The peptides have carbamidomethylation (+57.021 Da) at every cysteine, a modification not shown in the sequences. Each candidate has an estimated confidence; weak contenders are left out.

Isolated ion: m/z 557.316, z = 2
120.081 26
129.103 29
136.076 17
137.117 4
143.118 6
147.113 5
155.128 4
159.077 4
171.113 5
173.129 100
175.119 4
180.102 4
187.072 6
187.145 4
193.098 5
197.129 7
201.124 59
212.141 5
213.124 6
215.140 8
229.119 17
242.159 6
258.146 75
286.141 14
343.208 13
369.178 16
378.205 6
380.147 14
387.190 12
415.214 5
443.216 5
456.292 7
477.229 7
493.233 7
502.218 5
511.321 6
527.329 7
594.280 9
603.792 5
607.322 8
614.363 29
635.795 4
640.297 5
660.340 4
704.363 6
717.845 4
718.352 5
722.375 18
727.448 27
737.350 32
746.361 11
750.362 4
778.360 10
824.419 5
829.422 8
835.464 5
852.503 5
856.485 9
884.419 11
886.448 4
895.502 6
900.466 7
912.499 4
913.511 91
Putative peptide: SLGEISALTSK[Label:13C(6)15N(2)] (very strong)
PTMs: a heavy SILAC label on K11
Elemental formula: C41[13C]6H84N10[15N]2O18
Calculated monoisotopic mass: 1112.6169 Da
Intensity explained: 58%
Bonds covered: 9 of 10
Source protein: Vinculin (VCL, P18206)
Precursor neutral mass: 1112.617 Da
Fragment annotation: 173.129 = a2, 913.511 = y9, 258.146 = b3, 201.124 = b2, 614.363 = y6, 727.448 = y7, 369.178 = b4-H2O, 343.208 = y3, 387.190 = b4, 856.485 = y8, 215.140 = internal-LT, 197.129 = internal-LT-H2O, 456.292 = y4, 527.329 = y5, 187.072 = internal-GE, 895.502 = y9-H2O, 143.118 = internal-LG-CO, 242.159 = y2, 171.113 = internal-LG, 159.077 = internal-SA, 137.117 = y1-H2O, 155.128 = y1, 187.145 = internal-LT-CO

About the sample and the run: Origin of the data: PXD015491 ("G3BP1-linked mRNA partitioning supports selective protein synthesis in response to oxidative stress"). The sample originates from Homo sapiens. Proteolysis was carried out with trypsin. Mass spectrometer: Orbitrap Fusion Lumos. Fragmentation method: HCD.